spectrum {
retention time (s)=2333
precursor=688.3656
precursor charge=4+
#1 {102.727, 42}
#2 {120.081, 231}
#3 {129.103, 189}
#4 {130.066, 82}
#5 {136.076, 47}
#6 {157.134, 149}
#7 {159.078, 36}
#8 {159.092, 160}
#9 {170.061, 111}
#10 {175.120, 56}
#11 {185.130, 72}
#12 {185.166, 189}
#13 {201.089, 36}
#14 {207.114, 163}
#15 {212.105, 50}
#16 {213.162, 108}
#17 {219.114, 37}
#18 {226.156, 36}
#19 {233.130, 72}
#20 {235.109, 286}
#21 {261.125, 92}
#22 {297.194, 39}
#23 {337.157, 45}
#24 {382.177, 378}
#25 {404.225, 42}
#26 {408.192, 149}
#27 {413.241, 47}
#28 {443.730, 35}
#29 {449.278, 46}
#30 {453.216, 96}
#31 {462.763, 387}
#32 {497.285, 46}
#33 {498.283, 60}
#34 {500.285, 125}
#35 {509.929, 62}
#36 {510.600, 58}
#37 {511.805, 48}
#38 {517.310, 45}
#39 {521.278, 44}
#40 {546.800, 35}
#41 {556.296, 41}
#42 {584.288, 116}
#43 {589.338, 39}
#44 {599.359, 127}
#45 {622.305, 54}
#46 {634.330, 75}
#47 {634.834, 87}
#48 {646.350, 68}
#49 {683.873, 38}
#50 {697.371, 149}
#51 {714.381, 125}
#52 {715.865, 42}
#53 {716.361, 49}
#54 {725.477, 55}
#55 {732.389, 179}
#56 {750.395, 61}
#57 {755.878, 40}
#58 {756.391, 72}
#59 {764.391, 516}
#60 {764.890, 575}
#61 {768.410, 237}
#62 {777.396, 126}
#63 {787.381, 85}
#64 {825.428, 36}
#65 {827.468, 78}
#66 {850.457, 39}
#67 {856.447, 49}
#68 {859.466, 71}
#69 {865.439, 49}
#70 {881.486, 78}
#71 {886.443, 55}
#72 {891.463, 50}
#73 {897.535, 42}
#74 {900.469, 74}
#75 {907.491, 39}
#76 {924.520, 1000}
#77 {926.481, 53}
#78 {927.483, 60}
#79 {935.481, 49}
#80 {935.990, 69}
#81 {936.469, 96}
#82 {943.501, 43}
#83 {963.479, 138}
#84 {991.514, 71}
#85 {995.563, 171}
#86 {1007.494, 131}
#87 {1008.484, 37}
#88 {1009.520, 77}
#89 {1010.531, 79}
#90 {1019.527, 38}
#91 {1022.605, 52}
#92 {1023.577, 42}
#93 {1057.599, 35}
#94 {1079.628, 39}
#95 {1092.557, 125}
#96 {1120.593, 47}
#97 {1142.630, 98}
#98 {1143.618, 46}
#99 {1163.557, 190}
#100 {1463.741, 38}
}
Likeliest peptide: ALPKGDWIAGTIPYFIAADKGGM(+15.99)VSR, 99%
Modifications: oxidation on M23
Molecular formula: C126H196N32O35S
Theoretical neutral mass: 2749.4262 Da
Precursor mass error: +2.6 ppm
Cleavages seen: 13 of 25
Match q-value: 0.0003
Protein match: Uncharacterized protein (C3Y92_01315, A0A4P6HLI5)
Observed mass: 2749.433 Da
Residues the ladder does not order: A1-L2, P3-W7, A9-I12, G21-S25
Peak labels: {"y14++ iso1": 764.890, "y14++": 764.391, "b7": 768.410, "immonium F": 120.081, "y7-H2O": 732.389, "immonium W": 159.092, "internal-PYF": 408.192, "internal-PKGDWI": 697.371, "a2": 157.134, "y10": 1007.494, "internal-PKGDW": 584.288, "y9": 936.469, "y12++ iso1": 634.834, "b8": 881.486, "y12++": 634.330, "b2": 185.130, "b25+++": 859.466, "y18++ iso1": 935.990, "y14+++": 509.929, "y7": 750.395, "y1": 175.120, "y6": 622.305, "y18-H2O++": 926.481, "y17-NH3++": 891.463, "y13++ iso1": 716.361, "y8": 865.439, "y18++": 935.481, "immonium Y": 136.076, "y11": 1120.593, "internal-IPYF": 521.278, "b18++": 943.501, "y13++": 715.865, "y14-NH3++": 755.878, "parent-H2O++++": 683.873, "b11-H2O++": 546.800}

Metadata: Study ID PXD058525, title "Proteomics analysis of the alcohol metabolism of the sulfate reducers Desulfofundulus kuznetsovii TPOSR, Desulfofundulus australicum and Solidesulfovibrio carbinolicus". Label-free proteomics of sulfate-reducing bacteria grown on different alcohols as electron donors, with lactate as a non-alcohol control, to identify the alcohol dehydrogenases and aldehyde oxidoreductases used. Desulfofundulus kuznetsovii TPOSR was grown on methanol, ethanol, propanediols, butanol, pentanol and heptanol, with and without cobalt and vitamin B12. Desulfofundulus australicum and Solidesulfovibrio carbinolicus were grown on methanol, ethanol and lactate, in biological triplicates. The sample: material: cells; genotype: wild type; treatment: electron donor: methanol; dose: 20 mM; medium: sulfate basal medium with cobalt and vitamin B12; time: mid-exponential phase. Proteins were proteolysed with trypsin. Spectra were acquired by HCD fragmentation; the instrument was Orbitrap Exploris 480.